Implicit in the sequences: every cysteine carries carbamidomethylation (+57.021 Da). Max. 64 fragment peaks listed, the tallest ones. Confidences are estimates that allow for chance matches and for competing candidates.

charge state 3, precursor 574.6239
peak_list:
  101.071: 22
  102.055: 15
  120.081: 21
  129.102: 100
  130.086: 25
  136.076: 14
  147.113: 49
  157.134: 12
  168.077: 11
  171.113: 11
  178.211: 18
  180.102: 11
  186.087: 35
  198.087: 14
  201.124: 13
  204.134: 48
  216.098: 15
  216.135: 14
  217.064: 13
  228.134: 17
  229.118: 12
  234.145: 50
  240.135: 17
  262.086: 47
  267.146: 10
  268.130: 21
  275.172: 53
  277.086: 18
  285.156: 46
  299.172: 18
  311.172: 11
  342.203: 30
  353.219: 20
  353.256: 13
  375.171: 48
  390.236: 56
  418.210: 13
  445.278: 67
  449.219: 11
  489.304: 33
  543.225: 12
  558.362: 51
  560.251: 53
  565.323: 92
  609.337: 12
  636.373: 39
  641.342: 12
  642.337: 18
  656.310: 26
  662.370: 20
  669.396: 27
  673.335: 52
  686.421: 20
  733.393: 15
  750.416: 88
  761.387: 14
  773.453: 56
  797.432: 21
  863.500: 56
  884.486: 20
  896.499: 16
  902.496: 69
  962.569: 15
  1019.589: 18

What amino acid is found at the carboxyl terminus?
Lysine, written K.

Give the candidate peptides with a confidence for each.
M[+15.9949]NIGQLM[+15.9949]ESQLGLAGK
Match confidence: 99%

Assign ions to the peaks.
147.113 y1
204.134 y2
275.172 y3
445.278 y5
558.362 y6
686.421 y7
773.453 y8
902.496 y9
262.086 b2
375.171 b3
560.251 b5
673.335 b6
129.102 y1-H2O
130.086 y1-NH3
669.396 y7-NH3
884.486 y9-H2O
198.087 b2-CH4SO
311.172 b3-CH4SO
543.225 b5-NH3
609.337 b6-CH4SO
656.310 b6-NH3
285.156 int. NIG
299.172 int. IGQ
101.071 imm Q
102.055 imm E

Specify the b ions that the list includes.
b2, b3, b5 and b6.